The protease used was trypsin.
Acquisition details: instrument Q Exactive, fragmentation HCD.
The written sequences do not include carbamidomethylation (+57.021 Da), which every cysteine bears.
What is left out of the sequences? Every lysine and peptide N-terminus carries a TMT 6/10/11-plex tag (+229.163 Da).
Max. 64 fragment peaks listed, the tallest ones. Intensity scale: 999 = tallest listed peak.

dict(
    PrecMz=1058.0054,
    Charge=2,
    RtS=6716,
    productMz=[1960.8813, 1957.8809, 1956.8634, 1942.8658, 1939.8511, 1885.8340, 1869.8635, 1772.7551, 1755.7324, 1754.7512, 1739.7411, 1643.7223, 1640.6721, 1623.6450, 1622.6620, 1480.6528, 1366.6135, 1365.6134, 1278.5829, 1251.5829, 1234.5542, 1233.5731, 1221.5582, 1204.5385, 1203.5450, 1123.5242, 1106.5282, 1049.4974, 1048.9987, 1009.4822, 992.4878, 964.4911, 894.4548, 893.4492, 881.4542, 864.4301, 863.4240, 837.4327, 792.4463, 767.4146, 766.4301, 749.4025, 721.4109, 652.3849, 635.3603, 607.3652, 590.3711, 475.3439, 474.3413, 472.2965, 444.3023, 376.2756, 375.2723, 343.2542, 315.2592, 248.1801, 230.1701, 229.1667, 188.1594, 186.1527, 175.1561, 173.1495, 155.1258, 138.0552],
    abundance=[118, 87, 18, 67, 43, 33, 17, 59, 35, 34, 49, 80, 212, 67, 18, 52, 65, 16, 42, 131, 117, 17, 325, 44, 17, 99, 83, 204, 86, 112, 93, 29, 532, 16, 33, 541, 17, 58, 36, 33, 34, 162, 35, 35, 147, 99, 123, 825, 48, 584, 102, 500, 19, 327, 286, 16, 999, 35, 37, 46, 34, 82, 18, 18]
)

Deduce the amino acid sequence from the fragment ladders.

For the precursor at m/z 1058.0054 in charge state 2+, the neutral mass is 2113.996 Da.

Take water plus a proton (19.018) as the start and read the y series from the C-terminus:
y1 376.2756: +357.2578 = K(+229.16)
y2 475.3439: +99.0683 = V
y3 590.3711: +115.0272 = D
y5 837.4327: +247.0616 = a gap, perhaps C(+57.02) + S
y6 894.4548: +57.0221 = G
y7 1009.4822: +115.0274 = D
y8 1123.5242: +114.0420 = N
y9 1251.5829: +128.0587 = Q
y10 1366.6135: +115.0306 = D
y11 1480.6528: +114.0393 = N
y12 1643.7223: +163.0695 = Y
y13 1772.7551: +129.0328 = E
Gap between the last y ion and the whole peptide (MH+): 342.25 = L/I with the terminal +229.16

We read the b series from the N-terminus, starting from a proton (1.007):
b1 343.2542: +342.2469 = L/I with the terminal +229.16
b2 472.2965: +129.0423 = E
b3 635.3603: +163.0638 = Y
b4 749.4025: +114.0422 = N
b5 864.4301: +115.0276 = D
b6 992.4878: +128.0577 = Q
b7 1106.5282: +114.0404 = N
b8 1221.5582: +115.0300 = D
b9 1278.5829: +57.0247 = G
b10 1365.6134: +87.0305 = S
b12 1640.6721: +275.0587 = a gap, perhaps C(+57.02) + D
b13 1739.7411: +99.0690 = V
Subtracting water and the last b ion from MH+: 357.25 = K(+229.16)

b 1365.6134 plus y 590.3711 differs from the neutral mass plus two protons by 160.03 = C(+57.02)

Spectrum assigned to IEYNDQNDGSCDVK (calc. 2113.999 Da). These steps cannot tell L from I.

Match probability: 0.99
Fragment ions:
tag ion 230.1701
a1 315.2592
b1 343.2542
y1 376.2756
a2 444.3023
b2 472.2965
y2 475.3439
y3 590.3711
a3 607.3652
b3 635.3603
a4 721.4109
b4 749.4025
y5 837.4327
b5 864.4301
y6 894.4548
a6 964.4911
b6 992.4878
y7 1009.4822
precursor-H2O++ 1048.9987
precursor-NH3++ 1049.4974
b7 1106.5282
y8 1123.5242
b8-H2O 1203.5450
b8-NH3 1204.5385
b8 1221.5582
y9-H2O 1233.5731
y9-NH3 1234.5542
y9 1251.5829
b9 1278.5829
b10 1365.6134
y10 1366.6135
y11 1480.6528
b12-H2O 1622.6620
b12-NH3 1623.6450
b12 1640.6721
y12 1643.7223
b13 1739.7411
y13-H2O 1754.7512
y13-NH3 1755.7324
y13 1772.7551